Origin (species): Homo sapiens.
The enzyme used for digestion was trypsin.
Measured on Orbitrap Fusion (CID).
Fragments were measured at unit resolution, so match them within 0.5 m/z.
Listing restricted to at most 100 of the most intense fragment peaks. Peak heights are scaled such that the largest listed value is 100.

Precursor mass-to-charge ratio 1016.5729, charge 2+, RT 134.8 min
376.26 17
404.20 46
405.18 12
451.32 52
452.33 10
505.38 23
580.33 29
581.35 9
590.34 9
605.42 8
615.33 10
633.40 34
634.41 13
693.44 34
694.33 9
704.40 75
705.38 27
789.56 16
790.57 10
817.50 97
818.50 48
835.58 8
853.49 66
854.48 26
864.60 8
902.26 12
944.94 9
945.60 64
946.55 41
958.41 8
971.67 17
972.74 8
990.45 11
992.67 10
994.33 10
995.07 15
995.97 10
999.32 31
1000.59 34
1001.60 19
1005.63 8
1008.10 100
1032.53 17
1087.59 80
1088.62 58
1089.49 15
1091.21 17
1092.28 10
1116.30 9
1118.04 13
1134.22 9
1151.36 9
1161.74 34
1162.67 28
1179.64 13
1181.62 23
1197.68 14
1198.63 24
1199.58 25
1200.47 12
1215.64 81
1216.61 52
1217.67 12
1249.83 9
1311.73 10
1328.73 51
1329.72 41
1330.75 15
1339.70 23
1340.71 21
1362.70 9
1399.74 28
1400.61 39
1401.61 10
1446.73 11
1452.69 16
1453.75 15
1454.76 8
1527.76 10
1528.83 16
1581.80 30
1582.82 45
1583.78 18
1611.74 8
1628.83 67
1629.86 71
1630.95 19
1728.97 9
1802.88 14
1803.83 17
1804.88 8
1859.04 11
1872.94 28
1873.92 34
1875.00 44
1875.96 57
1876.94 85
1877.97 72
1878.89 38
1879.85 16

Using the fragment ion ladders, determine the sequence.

A neutral mass of 2031.131 Da follows from the precursor at m/z 1016.5729 with charge 2+.

y series, C-terminal residue first, counted from water plus a proton (19.018):
y1 451.32: +432.30 = K(+304.21)
y2 580.33: +129.01 = E
y3 693.44: +113.11 = L/I
y4 853.49: +160.05 = C(+57.02)
y5 1000.59: +147.10 = F
y6 1087.59: +87.00 = S
y7 1215.64: +128.05 = Q
y8 1328.73: +113.09 = L/I
y9 1399.74: +71.01 = A
y10 1527.76: +128.02 = Q
y11 1628.83: +101.07 = T
Gap between the last y ion and the whole peptide (MH+): 403.31 = V with the terminal +304.21

b series, N-terminal end first, starting from the mass of a proton (1.007):
b1 404.20: +403.19 = V with the terminal +304.21
b2 505.38: +101.18 = T
b3 633.40: +128.02 = Q
b4 704.40: +71.00 = A
b5 817.50: +113.10 = L/I
b6 945.60: +128.10 = Q
b7 1032.53: +86.93 = S
b8 1179.64: +147.11 = F
b9 1339.70: +160.06 = C(+57.02)
b10 1452.69: +112.99 = L/I
b11 1581.80: +129.11 = E
From the end of the b ladder to the whole peptide (MH+, less water): 432.33 = K(+304.21)

The peptide comes out as (+304.21)-VTQAIQSFC(+57.02)LEK(+304.21), calculated mass 2031.132 Da. The mass differences alone cannot distinguish L from I.

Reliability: 99%
Matched peaks: {"451.32": "y1 +K(+304.21)", "580.33": "y2 +E", "693.44": "y3 +L", "853.49": "y4 +C(+57.02)", "1000.59": "y5 +F", "1087.59": "y6 +S", "1215.64": "y7 +Q", "1328.73": "y8 +I", "1399.74": "y9 +A", "1527.76": "y10 +Q", "1628.83": "y11 +T", "404.20": "b1 +(+304.21)-V", "505.38": "b2 +T", "633.40": "b3 +Q", "704.40": "b4 +A", "817.50": "b5 +I", "945.60": "b6 +Q", "1032.53": "b7 +S", "1179.64": "b8 +F", "1339.70": "b9 +C(+57.02)", "1452.69": "b10 +L", "1581.80": "b11 +E", "1198.63": "y7-NH3", "615.33": "b3-H2O", "376.26": "a1", "605.42": "a3", "789.56": "a5", "1311.73": "y8-NH3 or a9", "405.18": "b1 iso1", "452.33": "y1 iso1", "581.35": "y2 iso1", "634.41": "b3 iso1", "694.33": "y3 iso1", "705.38": "b4 iso1", "818.50": "b5 iso1", "854.48": "y4 iso1", "946.55": "b6 iso1", "1001.60": "y5 iso1", "1088.62": "y6 iso1", "1216.61": "y7 iso1", "1329.72": "y8 iso1", "1340.71": "b9 iso1", "1453.75": "b10 iso1", "1629.86": "y11 iso1"}